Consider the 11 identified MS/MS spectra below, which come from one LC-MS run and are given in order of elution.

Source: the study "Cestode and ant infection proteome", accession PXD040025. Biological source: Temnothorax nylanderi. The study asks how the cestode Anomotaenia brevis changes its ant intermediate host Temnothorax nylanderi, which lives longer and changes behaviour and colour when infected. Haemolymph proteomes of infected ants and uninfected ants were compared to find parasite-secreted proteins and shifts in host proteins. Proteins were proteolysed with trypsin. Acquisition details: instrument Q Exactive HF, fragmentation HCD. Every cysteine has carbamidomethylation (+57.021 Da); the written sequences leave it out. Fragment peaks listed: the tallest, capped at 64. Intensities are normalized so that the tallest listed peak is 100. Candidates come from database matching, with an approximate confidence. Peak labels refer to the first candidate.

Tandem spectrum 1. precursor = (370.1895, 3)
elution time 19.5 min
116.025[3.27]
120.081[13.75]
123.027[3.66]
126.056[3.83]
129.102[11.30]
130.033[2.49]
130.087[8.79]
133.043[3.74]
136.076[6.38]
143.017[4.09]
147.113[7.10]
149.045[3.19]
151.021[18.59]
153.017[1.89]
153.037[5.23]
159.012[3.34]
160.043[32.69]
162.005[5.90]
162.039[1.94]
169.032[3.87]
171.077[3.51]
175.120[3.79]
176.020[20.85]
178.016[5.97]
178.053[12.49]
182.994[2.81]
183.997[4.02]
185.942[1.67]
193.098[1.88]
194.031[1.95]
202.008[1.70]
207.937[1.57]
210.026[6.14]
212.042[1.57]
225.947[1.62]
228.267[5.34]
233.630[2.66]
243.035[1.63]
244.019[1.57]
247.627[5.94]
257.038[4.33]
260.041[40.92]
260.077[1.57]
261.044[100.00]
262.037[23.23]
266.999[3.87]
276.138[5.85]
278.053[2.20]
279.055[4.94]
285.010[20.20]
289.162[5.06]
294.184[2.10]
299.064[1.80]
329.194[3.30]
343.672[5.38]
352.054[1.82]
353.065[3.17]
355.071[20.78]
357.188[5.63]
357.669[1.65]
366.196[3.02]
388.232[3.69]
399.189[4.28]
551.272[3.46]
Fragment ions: 120.081 (Imm-F), 129.102 (y1-H2O), 130.087 (y1-NH3), 136.076 (Imm-Y), 147.113 (y1), 247.627 (b4++), 276.138 (b5++), 294.184 (y2), 329.194 (a3), 357.188 (b3), 357.669 (b6++), 399.189 (b7-H2O++), 551.272 (b5)
Likeliest peptide: RAEHGYTFK, 90%
Precursor mass error: +0.5 ppm | Intensity explained: 16% | Neutral mass: 1107.547 Da

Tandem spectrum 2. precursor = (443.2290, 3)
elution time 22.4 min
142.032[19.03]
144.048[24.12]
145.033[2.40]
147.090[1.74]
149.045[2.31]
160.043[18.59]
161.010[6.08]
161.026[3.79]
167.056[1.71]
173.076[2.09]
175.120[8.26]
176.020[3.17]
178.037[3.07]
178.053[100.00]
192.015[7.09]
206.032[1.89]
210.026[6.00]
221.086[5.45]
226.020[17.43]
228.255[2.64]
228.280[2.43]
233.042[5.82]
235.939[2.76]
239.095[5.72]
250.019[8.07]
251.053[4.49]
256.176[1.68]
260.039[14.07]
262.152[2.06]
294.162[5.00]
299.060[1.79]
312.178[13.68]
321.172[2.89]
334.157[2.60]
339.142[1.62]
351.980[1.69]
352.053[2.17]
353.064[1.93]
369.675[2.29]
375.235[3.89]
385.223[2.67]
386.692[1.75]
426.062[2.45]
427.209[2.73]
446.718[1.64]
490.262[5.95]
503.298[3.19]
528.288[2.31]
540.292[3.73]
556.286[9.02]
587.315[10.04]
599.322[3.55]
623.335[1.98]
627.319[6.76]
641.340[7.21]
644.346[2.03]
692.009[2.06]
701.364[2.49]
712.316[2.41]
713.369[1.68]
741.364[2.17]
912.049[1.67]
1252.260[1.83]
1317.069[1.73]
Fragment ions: 175.120 (y1), 256.176 (b2), 262.152 (y2), 294.162 (y5++), 375.235 (y3), 385.223 (b3), 490.262 (y4), 528.288 (a5), 556.286 (b5), 587.315 (y5), 627.319 (b6), 701.364 (y6), 713.369 (a7), 741.364 (b7)
Likeliest peptide: RVENGANPDLSR, 90%
Precursor mass error: +0.9 ppm | Intensity explained: 16% | Neutral mass: 1326.665 Da

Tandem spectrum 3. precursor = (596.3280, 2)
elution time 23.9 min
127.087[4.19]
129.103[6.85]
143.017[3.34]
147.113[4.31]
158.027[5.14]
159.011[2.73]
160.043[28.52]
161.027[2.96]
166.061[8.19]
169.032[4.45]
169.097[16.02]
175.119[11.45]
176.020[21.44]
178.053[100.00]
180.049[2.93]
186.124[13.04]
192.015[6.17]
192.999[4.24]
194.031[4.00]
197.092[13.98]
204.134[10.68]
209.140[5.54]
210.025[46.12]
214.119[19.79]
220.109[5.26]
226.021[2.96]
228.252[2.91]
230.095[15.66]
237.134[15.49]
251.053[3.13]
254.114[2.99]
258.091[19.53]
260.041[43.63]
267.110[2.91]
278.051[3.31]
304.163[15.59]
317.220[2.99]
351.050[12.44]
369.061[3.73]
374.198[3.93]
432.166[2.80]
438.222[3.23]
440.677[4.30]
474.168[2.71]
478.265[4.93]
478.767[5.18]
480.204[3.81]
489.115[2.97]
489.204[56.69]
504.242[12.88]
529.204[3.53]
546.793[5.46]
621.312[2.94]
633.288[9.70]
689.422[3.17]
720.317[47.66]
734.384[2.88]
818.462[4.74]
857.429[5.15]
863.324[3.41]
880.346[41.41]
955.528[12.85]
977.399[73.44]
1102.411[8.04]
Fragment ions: 129.103 (y1-H2O), 147.113 (y1), 186.124 (y2-H2O), 204.134 (y2), 209.140 (a2), 237.134 (b2), 317.220 (y3), 374.198 (b3), 438.222 (b8++), 478.265 (y9++), 478.767 (y9++ iso1), 546.793 (y10++), 689.422 (y7), 818.462 (y8), 857.429 (b8-H2O), 955.528 (y9)
Likeliest peptide: VHHEGTLTIGK, 90%
Precursor mass error: +0.6 ppm | Intensity explained: 13% | Neutral mass: 1190.641 Da
Probable second peptide in the scan: VNPCSEAEER/2 at m/z 595.76, with 175.119 (y1), 214.119 (b2), 304.163 (y2), 504.242 (y4), 633.288 (y5), 720.317 (y6), 880.346 (y7), 977.399 (y8)

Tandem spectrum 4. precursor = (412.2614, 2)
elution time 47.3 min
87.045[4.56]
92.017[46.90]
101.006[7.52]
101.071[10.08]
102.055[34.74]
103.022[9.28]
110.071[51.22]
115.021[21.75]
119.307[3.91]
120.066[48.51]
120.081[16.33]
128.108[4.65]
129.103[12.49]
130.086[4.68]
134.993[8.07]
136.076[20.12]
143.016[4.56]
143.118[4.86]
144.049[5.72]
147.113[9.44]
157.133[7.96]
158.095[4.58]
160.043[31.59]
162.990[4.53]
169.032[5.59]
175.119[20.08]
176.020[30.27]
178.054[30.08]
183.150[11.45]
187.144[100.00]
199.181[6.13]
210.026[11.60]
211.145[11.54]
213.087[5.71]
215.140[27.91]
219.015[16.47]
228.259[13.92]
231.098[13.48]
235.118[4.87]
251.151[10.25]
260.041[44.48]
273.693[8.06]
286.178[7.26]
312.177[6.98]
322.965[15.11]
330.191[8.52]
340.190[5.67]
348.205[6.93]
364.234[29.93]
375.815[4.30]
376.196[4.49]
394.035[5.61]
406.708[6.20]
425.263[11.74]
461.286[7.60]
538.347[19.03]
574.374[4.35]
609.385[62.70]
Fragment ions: 110.071 (Imm-H), 158.095 (y1-NH3), 175.119 (y1), 187.144 (a2), 215.140 (b2), 286.178 (b3), 312.177 (y2), 364.234 (int LLH), 425.263 (y3), 538.347 (y4), 609.385 (y5)
Likeliest peptide: TLALLHR, 98%
Precursor mass error: +0.8 ppm | Intensity explained: 36% | Neutral mass: 822.508 Da

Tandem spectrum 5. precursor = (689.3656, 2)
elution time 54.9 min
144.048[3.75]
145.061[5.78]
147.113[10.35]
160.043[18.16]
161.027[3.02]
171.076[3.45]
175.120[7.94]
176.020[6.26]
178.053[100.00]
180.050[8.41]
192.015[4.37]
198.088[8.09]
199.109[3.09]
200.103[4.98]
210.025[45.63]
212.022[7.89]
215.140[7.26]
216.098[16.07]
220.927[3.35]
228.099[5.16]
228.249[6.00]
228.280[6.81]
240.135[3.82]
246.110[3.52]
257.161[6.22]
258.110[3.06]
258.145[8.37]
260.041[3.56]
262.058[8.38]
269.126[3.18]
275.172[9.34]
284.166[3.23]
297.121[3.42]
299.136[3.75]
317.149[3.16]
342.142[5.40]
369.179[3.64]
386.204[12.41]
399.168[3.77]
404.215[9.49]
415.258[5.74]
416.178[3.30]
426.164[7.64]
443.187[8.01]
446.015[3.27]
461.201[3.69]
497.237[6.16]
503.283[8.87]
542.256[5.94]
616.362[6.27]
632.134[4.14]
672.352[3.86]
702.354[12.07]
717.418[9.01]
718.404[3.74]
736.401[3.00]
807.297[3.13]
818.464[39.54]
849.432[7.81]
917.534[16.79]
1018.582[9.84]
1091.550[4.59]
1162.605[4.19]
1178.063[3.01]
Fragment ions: 145.061 (b2), 147.113 (y1), 228.099 (b3-H2O), 246.110 (b3), 257.161 (y2-H2O), 258.145 (y2-NH3), 275.172 (y2), 299.136 (int TNT-H2O), 317.149 (int TNT), 342.142 (b4-H2O), 386.204 (y3-H2O), 404.215 (y3), 415.258 (int VTTL), 443.187 (b5-H2O), 461.201 (b5), 503.283 (y4), 542.256 (b6-H2O), 616.362 (y5), 717.418 (y6), 818.464 (y7), 917.534 (y8), 1018.582 (y9)
Likeliest peptide: SGTNTVTTLVEQK, 99%
Precursor mass error: +1.4 ppm | Intensity explained: 35% | Neutral mass: 1376.717 Da

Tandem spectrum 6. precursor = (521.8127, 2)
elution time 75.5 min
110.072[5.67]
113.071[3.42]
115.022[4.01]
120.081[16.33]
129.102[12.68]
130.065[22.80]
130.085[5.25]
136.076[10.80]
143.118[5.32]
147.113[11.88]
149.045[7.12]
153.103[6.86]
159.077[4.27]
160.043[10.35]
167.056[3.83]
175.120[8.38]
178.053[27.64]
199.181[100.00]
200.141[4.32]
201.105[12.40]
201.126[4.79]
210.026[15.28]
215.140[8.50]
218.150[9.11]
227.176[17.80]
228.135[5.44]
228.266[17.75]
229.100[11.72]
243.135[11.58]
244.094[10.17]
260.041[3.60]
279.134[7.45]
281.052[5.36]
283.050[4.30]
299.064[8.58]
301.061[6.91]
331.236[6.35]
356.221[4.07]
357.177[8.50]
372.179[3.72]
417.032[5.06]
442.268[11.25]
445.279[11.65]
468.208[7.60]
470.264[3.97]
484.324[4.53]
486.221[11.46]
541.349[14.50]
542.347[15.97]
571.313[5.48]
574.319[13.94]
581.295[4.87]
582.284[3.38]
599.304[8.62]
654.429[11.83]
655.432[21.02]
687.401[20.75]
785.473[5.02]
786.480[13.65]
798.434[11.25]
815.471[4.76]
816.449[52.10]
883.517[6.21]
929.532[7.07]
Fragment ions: 129.102 (y1-H2O), 130.085 (y1-NH3), 147.113 (y1), 199.181 (a2), 200.141 (y2-H2O), 201.126 (y2-NH3), 218.150 (y2), 227.176 (b2), 331.236 (y3), 356.221 (b3), 357.177 (int LEN), 372.179 (int ELE), 445.279 (y4), 470.264 (int LENI), 486.221 (int ELEN), 574.319 (y5), 687.401 (y6), 798.434 (y7-H2O), 816.449 (y7), 929.532 (y8)
Likeliest peptide: LIELENIAK, 99%
Precursor mass error: +3.7 ppm | Intensity explained: 44% | Neutral mass: 1041.611 Da
Probable second peptide in the scan: GTPMIGPLVR/2 at m/z 520.80, with 159.077 (b2), 175.120 (y1), 484.324 (y4), 541.349 (y5), 654.429 (y6), 785.473 (y7)

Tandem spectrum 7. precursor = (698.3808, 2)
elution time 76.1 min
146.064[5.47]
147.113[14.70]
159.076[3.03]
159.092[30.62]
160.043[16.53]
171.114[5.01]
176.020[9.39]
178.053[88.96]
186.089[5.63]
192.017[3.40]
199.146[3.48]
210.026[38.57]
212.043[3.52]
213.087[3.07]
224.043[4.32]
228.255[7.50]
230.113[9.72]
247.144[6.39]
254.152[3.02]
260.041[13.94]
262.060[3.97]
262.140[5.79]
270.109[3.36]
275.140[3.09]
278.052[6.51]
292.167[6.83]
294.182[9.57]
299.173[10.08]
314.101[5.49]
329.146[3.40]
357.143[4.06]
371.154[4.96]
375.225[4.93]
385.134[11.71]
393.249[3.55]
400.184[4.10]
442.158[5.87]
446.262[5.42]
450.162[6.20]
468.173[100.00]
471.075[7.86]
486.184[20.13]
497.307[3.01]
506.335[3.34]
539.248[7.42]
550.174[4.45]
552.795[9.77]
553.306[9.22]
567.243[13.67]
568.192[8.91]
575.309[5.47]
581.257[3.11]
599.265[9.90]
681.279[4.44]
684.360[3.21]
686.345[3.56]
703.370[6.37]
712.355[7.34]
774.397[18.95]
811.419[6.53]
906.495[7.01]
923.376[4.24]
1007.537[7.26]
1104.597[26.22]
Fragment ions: 147.113 (y1), 275.140 (b2-NH3), 292.167 (b2), 294.182 (y2), 393.249 (y3), 506.335 (y4), 906.495 (y8), 1007.537 (y9), 1104.597 (y10)
Likeliest peptide: YKPTGDLDIVFK, 90%
Precursor mass error: +1.8 ppm | Intensity explained: 12% | Neutral mass: 1394.747 Da

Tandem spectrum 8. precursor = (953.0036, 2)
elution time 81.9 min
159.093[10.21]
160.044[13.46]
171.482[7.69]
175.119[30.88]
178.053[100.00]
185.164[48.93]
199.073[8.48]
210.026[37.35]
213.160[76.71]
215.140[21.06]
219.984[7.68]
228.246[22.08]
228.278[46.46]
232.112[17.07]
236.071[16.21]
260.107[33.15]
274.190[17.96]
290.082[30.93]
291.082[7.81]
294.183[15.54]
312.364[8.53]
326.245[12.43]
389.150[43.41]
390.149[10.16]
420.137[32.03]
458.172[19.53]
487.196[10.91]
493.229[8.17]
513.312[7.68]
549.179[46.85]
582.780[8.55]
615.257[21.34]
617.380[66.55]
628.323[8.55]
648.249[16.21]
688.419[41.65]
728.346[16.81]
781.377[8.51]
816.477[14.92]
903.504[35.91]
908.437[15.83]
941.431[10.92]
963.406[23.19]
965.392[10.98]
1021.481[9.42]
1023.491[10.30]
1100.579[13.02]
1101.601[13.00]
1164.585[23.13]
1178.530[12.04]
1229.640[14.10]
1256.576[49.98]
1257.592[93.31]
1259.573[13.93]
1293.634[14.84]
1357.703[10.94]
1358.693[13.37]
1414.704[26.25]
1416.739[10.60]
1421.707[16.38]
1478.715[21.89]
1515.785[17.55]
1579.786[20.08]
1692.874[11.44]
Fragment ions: 175.119 (y1), 185.164 (a2), 213.160 (b2), 274.190 (y2), 326.245 (b3), 617.380 (y5), 688.419 (y6), 781.377 (y15-H2O++), 816.477 (y7), 903.504 (y8), 1164.585 (y10), 1229.640 (y11-CH4SO), 1293.634 (y11), 1421.707 (y13), 1478.715 (y14)
Likeliest peptide: IVLTGGAENM(ox)SQAPFVVR, 99%
Precursor mass error: +5.3 ppm | Intensity explained: 30% | Neutral mass: 1903.993 Da

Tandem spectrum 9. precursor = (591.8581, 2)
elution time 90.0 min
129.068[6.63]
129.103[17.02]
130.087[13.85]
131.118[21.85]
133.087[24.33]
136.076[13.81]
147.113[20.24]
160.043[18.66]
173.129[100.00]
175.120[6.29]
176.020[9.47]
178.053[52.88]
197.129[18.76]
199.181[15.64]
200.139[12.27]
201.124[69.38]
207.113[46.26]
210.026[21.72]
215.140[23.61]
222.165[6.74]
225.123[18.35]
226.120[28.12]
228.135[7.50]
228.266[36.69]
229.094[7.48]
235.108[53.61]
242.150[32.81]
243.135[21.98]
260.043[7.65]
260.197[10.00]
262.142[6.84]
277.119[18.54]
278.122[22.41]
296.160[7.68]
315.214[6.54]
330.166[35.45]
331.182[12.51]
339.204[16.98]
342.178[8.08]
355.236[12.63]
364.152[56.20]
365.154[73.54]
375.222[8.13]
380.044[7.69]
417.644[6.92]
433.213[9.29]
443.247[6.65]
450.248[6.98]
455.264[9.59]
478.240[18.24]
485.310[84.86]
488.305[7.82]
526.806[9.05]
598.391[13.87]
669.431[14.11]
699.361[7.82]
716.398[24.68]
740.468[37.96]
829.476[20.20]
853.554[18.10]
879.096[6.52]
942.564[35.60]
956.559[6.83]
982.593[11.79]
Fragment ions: 129.103 (y1-H2O), 130.087 (y1-NH3), 147.113 (y1), 173.129 (a2), 201.124 (b2), 260.197 (y2), 330.166 (b3), 339.204 (int LPQ), 443.247 (b4), 485.310 (y4), 598.391 (y5), 669.431 (y6), 740.468 (y7), 853.554 (y8), 982.593 (y9)
Likeliest peptide: SLEIAALPQIK, 99%
Precursor mass error: -0.3 ppm | Intensity explained: 34% | Neutral mass: 1181.702 Da
Probable second peptide in the scan: IQLINNLLDK/2 at m/z 592.36, with 242.150 (b2), 262.142 (y2), 355.236 (b3), 375.222 (y3), 488.305 (y4), 716.398 (y6), 829.476 (y7), 942.564 (y8)

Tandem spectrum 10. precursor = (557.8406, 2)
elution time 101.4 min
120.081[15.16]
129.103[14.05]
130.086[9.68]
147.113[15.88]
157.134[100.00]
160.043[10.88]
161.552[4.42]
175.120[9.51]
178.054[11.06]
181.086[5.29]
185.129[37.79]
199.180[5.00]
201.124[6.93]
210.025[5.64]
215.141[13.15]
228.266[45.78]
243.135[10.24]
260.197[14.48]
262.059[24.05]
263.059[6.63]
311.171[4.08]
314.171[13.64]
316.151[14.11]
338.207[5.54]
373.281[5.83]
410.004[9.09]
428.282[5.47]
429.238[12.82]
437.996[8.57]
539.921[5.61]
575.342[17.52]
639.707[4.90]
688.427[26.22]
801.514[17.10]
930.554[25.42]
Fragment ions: 129.103 (y1-H2O), 130.086 (y1-NH3), 147.113 (y1), 157.134 (a2), 185.129 (b2), 201.124 (int LS), 215.141 (int IE-CO), 243.135 (int IE), 260.197 (y2), 314.171 (b3), 316.151 (int LSD), 373.281 (y3), 429.238 (int ILSD), 575.342 (y5), 688.427 (y6), 801.514 (y7), 930.554 (y8)
Likeliest peptide: AIEILSDIIK, 99%
Precursor mass error: +1.9 ppm | Intensity explained: 66% | Neutral mass: 1113.667 Da

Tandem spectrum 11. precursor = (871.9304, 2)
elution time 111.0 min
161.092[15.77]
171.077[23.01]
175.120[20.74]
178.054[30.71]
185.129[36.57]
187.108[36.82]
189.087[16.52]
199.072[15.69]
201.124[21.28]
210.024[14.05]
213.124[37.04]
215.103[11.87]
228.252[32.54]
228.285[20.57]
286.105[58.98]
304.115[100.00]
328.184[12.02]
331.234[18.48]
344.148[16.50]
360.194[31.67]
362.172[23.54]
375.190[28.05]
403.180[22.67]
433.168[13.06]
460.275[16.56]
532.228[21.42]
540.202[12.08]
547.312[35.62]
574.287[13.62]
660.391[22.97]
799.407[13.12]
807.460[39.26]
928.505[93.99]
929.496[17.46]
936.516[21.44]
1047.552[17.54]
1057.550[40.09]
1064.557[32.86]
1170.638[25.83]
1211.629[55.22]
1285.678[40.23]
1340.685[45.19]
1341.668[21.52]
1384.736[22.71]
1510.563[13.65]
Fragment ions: 161.092 (a2), 171.077 (b2-H2O), 185.129 (int AL), 187.108 (int DV-CO), 189.087 (b2), 201.124 (int LS), 215.103 (int DV), 286.105 (b3-H2O), 304.115 (b3), 331.234 (y3), 344.148 (int DVE), 375.190 (a4), 403.180 (b4), 460.275 (y4), 532.228 (b5), 547.312 (y5), 660.391 (y6), 807.460 (y7), 936.516 (y8), 1047.552 (y9-NH3), 1064.557 (y9), 1211.629 (y10), 1340.685 (y11)
Likeliest peptide: STDVEFQEFLSEALK, 99%
Precursor mass error: +3.0 ppm | Intensity explained: 56% | Neutral mass: 1741.846 Da